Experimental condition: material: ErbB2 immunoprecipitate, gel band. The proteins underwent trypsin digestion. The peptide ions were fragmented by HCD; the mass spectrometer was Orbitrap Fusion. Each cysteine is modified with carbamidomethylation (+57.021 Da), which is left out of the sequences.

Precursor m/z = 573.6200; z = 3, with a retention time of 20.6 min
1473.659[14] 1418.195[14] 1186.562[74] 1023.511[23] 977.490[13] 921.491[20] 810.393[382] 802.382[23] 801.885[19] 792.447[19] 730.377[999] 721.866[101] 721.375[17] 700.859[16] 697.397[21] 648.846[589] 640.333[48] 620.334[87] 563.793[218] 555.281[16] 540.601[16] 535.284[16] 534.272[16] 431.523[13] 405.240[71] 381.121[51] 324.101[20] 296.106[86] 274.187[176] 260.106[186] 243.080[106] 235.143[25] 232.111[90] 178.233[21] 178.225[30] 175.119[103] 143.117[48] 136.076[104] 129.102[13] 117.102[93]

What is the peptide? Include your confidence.
VCYGLGMEHLREVR, probability 99%

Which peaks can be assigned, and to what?
- 730.377: y12 2+
- 648.846: y11 2+
- 810.393: y13 2+
- 563.793: y9 2+
- 260.106: b2
- 274.187: y2
- 136.076: Imm-Y
- 175.119: y1
- 721.866: y12-NH3 2+
- 232.111: a2
- 620.334: y10 2+
- 296.106: CY-CO internal
- 405.240: y6 2+
- 381.121: CYG internal
- 640.333: y11-NH3 2+
- 802.382: y13-NH3 2+ M+1
- 324.101: CY internal
- 921.491: y7-NH3
- 801.885: y13-NH3 2+
- 792.447: y6-NH3
- 721.375: y12-H2O 2+
- 555.281: y9-NH3 2+
- 535.284: y8 2+
- 540.601: y13 3+